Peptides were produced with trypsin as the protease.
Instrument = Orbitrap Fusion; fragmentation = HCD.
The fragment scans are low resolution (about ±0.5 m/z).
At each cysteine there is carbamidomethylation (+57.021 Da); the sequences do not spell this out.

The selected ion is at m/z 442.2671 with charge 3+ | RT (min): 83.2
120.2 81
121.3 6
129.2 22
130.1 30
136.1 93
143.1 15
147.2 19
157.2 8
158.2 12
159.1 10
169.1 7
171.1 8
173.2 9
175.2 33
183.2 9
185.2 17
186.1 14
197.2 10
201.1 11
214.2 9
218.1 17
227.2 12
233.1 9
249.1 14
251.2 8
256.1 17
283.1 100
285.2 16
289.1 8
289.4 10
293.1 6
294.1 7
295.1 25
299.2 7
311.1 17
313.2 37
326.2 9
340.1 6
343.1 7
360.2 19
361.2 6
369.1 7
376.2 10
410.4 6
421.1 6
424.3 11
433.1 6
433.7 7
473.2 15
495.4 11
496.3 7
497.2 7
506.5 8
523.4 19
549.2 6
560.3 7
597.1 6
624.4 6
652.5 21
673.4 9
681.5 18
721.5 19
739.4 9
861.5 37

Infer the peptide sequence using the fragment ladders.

The precursor appears at m/z 442.2671 with charge 3+; its neutral mass is 1323.779 Da.

Stepping through the y ions from the C-terminus, beginning from water plus a proton (19.018):
y1 147.2: +128.2 = K/Q
y2 218.1: +70.9 = A
y3 289.1: +71.0 = A
y4 360.2: +71.1 = A
y5 473.2: +113.0 = L/I
y7 673.4: +200.2 = tentatively A + E, or L/I + S, or T + V, order unknown
Beyond the last y ion, up to the whole peptide (MH+): 651.4 = residues not identified by this step

b series, N-terminal end first, starting from the mass of a proton (1.007):
b2 214.2: +213.2 = tentatively G + R, or N + V, order unknown
b3 313.2: +99.0 = V
b4 410.4: +97.2 = P
b5 523.4: +113.0 = L/I
b6 652.5: +129.1 = E
b7 739.4: +86.9 = S

Joining the ladders at b 739.4 and y 473.2: 113.2 = L/I

Reading, N- to C-terminus: {213.2}VPLESLLAAA(K/Q) (unresolved stretches are given as masses). Read L as L or I.

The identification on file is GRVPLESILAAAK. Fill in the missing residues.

213.2: GR, 213.123 by calculation
The peptide's calculated mass is 1323.787 Da.

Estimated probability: 99%
Marked peaks: [(130.1, "y1-NH3"), (147.2, "y1"), (157.2, "b3++"), (201.1, "y2-NH3"), (214.2, "b2"), (218.1, "y2"), (285.2, "a3"), (289.1, "y3"), (295.1, "b3-H2O"), (313.2, "b3"), (360.2, "y4"), (410.4, "b4"), (473.2, "y5"), (523.4, "b5"), (652.5, "b6"), (673.4, "y7"), (739.4, "b7")]